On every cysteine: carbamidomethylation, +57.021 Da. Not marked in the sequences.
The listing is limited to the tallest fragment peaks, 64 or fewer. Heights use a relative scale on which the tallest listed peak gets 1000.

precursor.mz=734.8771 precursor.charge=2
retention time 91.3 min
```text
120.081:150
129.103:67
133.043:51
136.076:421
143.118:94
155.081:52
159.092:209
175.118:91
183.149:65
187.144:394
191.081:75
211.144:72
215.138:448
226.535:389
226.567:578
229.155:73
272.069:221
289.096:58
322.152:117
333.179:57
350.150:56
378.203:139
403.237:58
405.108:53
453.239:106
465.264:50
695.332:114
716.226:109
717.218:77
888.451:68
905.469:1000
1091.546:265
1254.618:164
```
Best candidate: TLYWPLYEVER
Probability correct: 0.99
Modifications: none; Formula: C71H101N15O19; Theoretical neutral mass: 1467.7398 Da; Precursor mass error: -0.1 ppm; Protein match: Pyruvate ferredoxin oxidoreductase (CBS1_03510, A0ABX5QR03); Organism: Fervidobacterium changbaicum
Matched peaks:
immonium Y	136.076
immonium W	159.092
y1	175.118
int. PL-28	183.149
a2	187.144
int. PL	211.144
b2	215.138
int. YW-28	322.152
int. YW	350.150
b3	378.203
y3	403.237
y7^2	453.239
y5	695.332
y7-17	888.451
y7	905.469
y8	1091.546
y9	1254.618

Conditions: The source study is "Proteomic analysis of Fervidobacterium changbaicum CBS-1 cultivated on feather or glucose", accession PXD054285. The material is from Fervidobacterium changbaicum. Conditions of this sample: strain: CBS-1; genome: CP026721. Protein digestion was performed with trypsin. The peptides were measured on Orbitrap Exploris 480.